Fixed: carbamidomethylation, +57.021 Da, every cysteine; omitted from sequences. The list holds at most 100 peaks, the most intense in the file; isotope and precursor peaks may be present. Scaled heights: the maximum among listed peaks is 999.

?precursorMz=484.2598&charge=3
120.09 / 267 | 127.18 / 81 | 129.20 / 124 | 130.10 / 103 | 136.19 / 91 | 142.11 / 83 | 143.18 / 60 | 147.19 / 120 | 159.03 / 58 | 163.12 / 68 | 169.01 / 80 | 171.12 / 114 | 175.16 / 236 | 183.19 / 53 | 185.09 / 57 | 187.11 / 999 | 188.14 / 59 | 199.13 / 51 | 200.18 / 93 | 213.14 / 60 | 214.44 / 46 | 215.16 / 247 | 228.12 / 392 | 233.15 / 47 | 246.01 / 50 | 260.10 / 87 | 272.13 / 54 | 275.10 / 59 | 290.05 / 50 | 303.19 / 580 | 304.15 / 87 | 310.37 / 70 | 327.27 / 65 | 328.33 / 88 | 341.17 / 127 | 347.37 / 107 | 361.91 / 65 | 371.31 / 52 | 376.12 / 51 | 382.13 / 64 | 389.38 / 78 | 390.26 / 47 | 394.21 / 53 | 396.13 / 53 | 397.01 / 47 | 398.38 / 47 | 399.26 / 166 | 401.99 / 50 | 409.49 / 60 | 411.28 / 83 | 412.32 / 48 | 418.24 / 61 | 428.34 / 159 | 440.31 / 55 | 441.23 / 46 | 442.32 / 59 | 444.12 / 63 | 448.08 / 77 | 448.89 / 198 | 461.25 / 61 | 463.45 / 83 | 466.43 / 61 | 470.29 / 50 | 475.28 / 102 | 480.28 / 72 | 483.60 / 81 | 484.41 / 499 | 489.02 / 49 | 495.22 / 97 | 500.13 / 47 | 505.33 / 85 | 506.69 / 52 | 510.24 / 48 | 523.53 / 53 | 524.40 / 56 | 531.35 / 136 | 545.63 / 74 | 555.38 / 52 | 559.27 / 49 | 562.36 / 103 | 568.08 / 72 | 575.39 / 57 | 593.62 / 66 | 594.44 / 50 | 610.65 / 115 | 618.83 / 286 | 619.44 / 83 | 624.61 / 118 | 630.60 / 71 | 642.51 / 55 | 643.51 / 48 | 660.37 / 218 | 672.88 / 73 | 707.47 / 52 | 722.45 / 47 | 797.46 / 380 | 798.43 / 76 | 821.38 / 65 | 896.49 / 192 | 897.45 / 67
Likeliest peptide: DVLNIVHELDQR [0.50]; or DVLNLVHELDQR [0.50]
These differ only by I and L, which have the same mass.
Measured neutral mass: 1449.758 Da
Fragment assignments (top candidate): y1+ 175.16, a2+ 187.11, b2+ 215.16, y2+ 303.19, y6++ 399.26, y3+ 418.24, b4+ 442.32, y7++ 448.89, y8++ 505.33, y4+ 531.35, b5+ 555.38, y9++ 562.36, y10++ 618.83, y5+ 660.37, y6+ 797.46, y6+ isotope 798.43, y7+ 896.49, y7+ isotope 897.45

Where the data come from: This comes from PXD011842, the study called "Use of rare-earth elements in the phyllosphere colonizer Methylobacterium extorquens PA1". Sample source (organism): Methylorubrum extorquens PA1. Recorded for this sample: strain: PA1; material: bacterial cells. Digestion: trypsin. The instrument was Orbitrap Fusion, and the fragmentation method was HCD. Fragment m/z values are accurate only to about 0.5.